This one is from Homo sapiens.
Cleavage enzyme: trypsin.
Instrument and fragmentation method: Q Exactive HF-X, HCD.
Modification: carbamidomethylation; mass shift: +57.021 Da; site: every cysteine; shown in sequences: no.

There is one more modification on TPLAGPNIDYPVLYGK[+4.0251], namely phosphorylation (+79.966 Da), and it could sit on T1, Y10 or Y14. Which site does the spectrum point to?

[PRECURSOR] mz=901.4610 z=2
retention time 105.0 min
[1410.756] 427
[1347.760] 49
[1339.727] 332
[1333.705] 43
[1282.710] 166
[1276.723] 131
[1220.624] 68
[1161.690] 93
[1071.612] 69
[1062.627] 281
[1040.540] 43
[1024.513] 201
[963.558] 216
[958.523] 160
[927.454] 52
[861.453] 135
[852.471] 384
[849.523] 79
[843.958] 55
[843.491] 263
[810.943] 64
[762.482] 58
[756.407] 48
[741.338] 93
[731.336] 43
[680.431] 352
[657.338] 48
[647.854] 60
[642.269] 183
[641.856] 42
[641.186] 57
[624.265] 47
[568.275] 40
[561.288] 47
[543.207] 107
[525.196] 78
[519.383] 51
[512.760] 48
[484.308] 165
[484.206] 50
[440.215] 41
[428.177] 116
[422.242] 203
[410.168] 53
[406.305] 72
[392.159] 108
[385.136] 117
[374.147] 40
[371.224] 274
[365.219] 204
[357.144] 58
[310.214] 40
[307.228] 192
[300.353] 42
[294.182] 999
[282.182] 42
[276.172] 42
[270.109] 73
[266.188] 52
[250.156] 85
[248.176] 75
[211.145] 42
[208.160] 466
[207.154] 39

The modification sits at T1, so the peptide is T[+79.9663]PLAGPNIDYPVLYGK[+4.0251]. Agreement with y7 at 843.491, y12 at 1339.727 and y13 at 1410.756 is found for T1 but not for Y10. T1 fits y6 at 680.431, y12 at 1339.727 and y13 at 1410.756; the alternative, Y14, fails to.

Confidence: 0.99
Interpreted peaks:
ion	m/z
y2	208.160
internal-PL	211.145
internal-PLA	282.182
b3-H3PO4	294.182
internal-PVL	310.214
b4-H3PO4	365.219
y3	371.224
b3-H2O	374.147
b3	392.159
b5-H3PO4	422.242
internal-PNID	440.215
y4	484.308
y11(2+)	641.856
y6	680.431
y15(2+)	810.943
y7	843.491
p-H3PO4(2+)	852.471
b9-H3PO4	861.453
y8	958.523
b10-H3PO4	1024.513
y9	1071.612
b12-H3PO4	1220.624
y11	1282.710
b13-H3PO4	1333.705
y12	1339.727
y13	1410.756